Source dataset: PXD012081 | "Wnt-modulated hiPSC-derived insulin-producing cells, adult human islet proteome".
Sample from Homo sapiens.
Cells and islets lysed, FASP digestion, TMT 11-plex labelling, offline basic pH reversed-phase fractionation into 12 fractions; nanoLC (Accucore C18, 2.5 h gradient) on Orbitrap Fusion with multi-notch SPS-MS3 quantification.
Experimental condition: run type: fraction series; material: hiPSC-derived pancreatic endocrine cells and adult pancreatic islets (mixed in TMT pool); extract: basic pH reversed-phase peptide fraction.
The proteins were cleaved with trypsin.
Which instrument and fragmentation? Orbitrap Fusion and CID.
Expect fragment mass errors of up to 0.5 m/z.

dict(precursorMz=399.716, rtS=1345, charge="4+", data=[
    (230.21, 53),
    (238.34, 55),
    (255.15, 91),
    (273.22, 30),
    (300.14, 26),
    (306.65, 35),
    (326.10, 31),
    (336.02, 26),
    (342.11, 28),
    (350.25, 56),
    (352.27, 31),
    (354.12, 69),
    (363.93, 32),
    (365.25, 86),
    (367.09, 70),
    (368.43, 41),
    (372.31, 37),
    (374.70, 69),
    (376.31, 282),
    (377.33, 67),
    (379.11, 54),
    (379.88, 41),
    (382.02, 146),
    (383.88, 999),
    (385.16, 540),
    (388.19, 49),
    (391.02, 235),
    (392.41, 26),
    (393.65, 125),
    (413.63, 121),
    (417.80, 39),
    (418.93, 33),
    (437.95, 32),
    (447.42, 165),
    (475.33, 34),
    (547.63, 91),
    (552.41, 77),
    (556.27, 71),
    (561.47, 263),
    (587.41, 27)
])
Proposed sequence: [TMT6plex]-YYM[Oxidation]GHSHVK[TMT6plex]
Conf.: almost certain
Modifications: a TMT 6/10/11-plex tag on the N-terminus, oxidation on M3 and a TMT 6/10/11-plex tag on K9; Theoretical neutral mass: 1594.8332 Da; From protein: Armadillo repeat-containing protein 8 (ARMC8, Q8IUR7); Residues: 605-613; Precursor neutral mass: 1594.835 Da
Fragment matches:
365.25 → a1
376.31 → y1
377.33 → y1+i
447.42 → y6(2+)
475.33 → y2
556.27 → b2
561.47 → b7(2+)